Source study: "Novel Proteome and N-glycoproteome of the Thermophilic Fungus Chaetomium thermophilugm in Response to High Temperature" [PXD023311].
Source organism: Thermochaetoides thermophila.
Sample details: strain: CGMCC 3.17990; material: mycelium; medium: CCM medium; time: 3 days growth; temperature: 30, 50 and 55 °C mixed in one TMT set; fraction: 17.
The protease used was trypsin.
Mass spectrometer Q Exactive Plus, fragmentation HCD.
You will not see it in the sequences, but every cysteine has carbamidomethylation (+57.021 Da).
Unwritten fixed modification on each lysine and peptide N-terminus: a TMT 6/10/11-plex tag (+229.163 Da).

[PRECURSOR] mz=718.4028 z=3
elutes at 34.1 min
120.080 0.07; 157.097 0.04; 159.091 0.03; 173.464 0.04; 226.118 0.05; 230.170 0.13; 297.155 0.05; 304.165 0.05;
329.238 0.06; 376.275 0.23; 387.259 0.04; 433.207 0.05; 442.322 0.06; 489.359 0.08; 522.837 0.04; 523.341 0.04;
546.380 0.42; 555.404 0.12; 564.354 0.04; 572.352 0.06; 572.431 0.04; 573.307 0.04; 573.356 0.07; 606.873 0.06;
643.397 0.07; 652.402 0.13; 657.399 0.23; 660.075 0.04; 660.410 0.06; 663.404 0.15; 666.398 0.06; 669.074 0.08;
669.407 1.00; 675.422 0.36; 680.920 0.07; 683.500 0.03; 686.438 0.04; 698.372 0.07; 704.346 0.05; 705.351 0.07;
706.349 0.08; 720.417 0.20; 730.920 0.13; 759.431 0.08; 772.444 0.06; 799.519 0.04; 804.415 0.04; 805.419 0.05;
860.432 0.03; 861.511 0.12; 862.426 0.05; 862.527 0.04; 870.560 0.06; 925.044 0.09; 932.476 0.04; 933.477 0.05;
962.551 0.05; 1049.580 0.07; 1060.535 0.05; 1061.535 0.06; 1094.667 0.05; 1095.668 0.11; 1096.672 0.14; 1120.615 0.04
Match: VDEMVGAQPQALLGLLNR
Estimated probability: 0.90
Lower-ranked matches: none close
Calculated monoisotopic mass: 2152.1877 Da
Mass error: -0.5 ppm
Bonds covered: 6 of 17
Protein: Thioredoxin (CTHT_0037020, G0S7P1)
Organism: Chaetomium thermophilum
Observed mass: 2152.187 Da
Order not shown by the fragments: D2-E3, V5-G6, A7-Q8, P9-L13, G14-R18
Assigned peaks:
whole tag: 230.17
b1: 329.24
y5: 572.35
y10: 1094.67
b4: 704.35
b3: 573.31
b6: 860.43